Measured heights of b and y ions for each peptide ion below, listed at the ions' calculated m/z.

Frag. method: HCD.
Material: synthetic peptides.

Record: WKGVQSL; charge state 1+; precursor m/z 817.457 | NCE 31
132.10	166	y1
315.18	999	b2
347.19	384	y3
372.20	628	b3
471.27	692	b4
599.33	448	b5
631.38	577	y6
686.36	794	b6

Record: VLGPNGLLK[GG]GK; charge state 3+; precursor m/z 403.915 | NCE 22
147.11	20	y1
204.13	240	y2
213.16	270	b2
223.64	10	y3++
270.18	30	b3
280.18	150	y4++
336.72	30	y5++
365.23	20	y6++
367.23	20	b4
422.26	10	y7++
446.27	619	y3
470.78	320	y8++
481.28	30	b5
499.29	999	y9++
538.30	430	b6
555.84	290	y10++
559.36	889	y4
651.38	130	b7
672.44	50	y5
729.46	90	y6
764.47	10	b8
843.50	50	y7

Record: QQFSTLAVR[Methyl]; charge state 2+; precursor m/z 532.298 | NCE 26
189.13	200	y1
257.12	260	b2
287.19	20	y5++
288.20	170	y2
330.71	10	y6++
359.24	529	y3
404.19	40	b3
404.24	90	y7++
468.27	10	y8++
472.32	490	y4
573.37	589	y5
660.40	869	y6
807.47	999	y7
935.53	40	y8

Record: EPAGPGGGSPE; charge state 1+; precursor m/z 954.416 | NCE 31
227.10	48	b2
245.11	595	y2
332.15	143	y3
355.16	48	b4
446.19	24	y5
452.21	24	b5
503.21	36	y6
509.24	119	b6
566.26	166	b7
600.26	999	y7
623.28	202	b8
657.28	701	y8
710.31	701	b9
728.32	131	y9
807.36	36	b10
825.37	166	y10

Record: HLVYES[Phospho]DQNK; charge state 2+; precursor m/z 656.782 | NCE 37
147.11	300	y1
251.15	999	b2
261.16	260	y2
350.22	270	b3
513.28	90	b4